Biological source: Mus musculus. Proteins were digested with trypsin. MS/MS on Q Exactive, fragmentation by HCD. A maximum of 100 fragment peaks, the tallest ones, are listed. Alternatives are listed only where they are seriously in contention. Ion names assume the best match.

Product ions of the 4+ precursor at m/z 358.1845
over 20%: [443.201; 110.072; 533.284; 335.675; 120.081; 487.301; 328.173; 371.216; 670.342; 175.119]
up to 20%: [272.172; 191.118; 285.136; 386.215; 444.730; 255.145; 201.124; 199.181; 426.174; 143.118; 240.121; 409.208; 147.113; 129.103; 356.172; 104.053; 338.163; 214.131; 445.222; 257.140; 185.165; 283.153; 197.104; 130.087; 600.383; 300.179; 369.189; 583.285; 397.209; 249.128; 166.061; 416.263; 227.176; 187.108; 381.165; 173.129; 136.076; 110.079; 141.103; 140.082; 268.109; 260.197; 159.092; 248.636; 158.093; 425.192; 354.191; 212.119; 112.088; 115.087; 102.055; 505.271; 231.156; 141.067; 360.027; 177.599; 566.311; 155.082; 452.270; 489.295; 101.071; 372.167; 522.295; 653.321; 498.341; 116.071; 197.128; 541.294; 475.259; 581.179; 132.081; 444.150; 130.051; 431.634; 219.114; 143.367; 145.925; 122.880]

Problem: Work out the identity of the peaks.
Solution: 175.12 y1 +R, 272.17 y2 +P, 386.22 y3 +N, 533.28 y4 +F, 670.34 y5 +H, 335.68 y5++, 409.21 y6++ +F, 444.73 y7++ +A, 214.13 b2 +RG, 328.17 b3 +N, 443.20 b4 +D, 158.09 y1-NH3, 255.15 y2-NH3, 369.19 y3-NH3, 653.32 y5-NH3, 197.10 b2-NH3, 425.19 b4-H2O, 426.17 b4-NH3, 300.18 a3, 191.12 internal AF-CO, 219.11 internal AF, 257.14 internal FH-CO, 285.14 internal FH, 356.17 internal AFH, 110.07 imm H, 112.09 imm R-NH3, 120.08 imm F

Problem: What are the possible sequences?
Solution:
1) RGNDVAFHFNPR - confident